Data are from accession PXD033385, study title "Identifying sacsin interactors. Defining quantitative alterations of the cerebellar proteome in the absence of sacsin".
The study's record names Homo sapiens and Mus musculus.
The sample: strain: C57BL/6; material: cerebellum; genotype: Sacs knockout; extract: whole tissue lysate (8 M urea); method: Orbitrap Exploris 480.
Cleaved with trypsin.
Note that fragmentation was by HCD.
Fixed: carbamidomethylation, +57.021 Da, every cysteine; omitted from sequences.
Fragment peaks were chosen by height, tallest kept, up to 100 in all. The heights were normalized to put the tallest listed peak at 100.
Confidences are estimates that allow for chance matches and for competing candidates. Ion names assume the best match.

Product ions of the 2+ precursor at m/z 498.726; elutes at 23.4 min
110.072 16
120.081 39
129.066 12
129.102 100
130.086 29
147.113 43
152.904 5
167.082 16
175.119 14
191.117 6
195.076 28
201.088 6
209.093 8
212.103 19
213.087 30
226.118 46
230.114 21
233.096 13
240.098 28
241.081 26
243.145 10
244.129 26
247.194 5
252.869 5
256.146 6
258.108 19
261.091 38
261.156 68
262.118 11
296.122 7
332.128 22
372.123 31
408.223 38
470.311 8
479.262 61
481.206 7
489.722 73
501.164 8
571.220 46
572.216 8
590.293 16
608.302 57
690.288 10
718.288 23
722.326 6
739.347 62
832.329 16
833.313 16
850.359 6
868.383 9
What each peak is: 147.113 -> y_1, 261.156 -> y_2, 408.223 -> y_3, 479.262 -> y_4, 608.302 -> y_5, 739.347 -> y_6, 868.383 -> y_7, 258.108 -> b_2, 129.102 -> y_1-H2O, 130.086 -> y_1-NH3, 243.145 -> y_2-H2O, 244.129 -> y_2-NH3, 590.293 -> y_5-H2O, 240.098 -> b_2-H2O, 241.081 -> b_2-NH3, 372.123 -> b_3-NH3, 501.164 -> b_4-NH3, 571.220 -> b_5-H2O, 718.288 -> b_6-H2O, 832.329 -> b_7-H2O, 833.313 -> b_7-NH3, 230.114 -> a_2, 489.722 -> p-H2O 2+, 201.088 -> internal-EA, 233.096 -> internal-EM-CO, 261.091 -> internal-EM, 262.118 -> internal-FN, 332.128 -> internal-MEA, 120.081 -> immonium F
Peptide call: QEMEAFNK (99%)
Monoisotopic mass: 995.4382 Da
Explained intensity: 78%
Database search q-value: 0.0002
From protein: Spectrin beta chain (Sptbn2, Q68FG2)
Residues the ladder does not order: none